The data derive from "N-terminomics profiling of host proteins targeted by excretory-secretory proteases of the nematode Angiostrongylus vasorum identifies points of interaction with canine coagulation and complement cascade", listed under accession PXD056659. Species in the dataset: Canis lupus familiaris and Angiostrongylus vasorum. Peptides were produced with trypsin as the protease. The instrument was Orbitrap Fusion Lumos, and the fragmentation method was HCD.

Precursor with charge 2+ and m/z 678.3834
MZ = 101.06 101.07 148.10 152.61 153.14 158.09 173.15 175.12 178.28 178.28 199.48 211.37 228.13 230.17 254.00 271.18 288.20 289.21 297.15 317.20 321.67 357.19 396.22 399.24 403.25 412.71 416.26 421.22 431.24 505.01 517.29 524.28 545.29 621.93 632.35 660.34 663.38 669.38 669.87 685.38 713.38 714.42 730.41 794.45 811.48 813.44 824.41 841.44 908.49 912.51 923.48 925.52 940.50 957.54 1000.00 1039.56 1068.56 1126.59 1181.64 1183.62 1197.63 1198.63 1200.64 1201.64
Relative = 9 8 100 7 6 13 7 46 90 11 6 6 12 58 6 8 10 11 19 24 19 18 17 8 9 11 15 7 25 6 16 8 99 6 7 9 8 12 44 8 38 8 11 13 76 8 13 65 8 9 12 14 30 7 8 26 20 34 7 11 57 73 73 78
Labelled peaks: 545.29: b3, 811.48: y7, 841.44: b6, 230.17: cleaved tag, 175.12: y1, 669.87: parent-17^2, 713.38: b5, 940.50: b7, 1039.56: y9, 431.24: b2, 317.20: b1, 1068.56: b8, 297.15: internal PAQ, 396.22: internal PAQV, 517.29: a3, 416.26: y3, 925.52: y8, 824.41: b6-17, 794.45: y7-17, 158.09: y1-17, 923.48: b7-17, 228.13: internal QV, 669.38: parent-18^2, 289.21: a1, 288.20: y2, 403.25: a2, 912.51: a7, 908.49: y8-17, 524.28: internal PAQVQ, 813.44: a6, 101.07: Q immonium, 714.42: y6, 685.38: a5, 271.18: y2-17, 399.24: y3-17, 1181.64: b9
Assignment: [+229.1629]-SNNPAQVQLR
P(correct): 0.99
Elemental formula: C54[13C]4H99N18[15N]O18
Precursor error: +0.2 ppm
Share of listed intensity explained: 54%
Backbone bonds with an ion: 9 of 9
Protein: Clusterin (CLU, P25473)
Residues: 311-320
Precursor neutral mass: 1354.752 Da
Specificity: one end was not made by the enzyme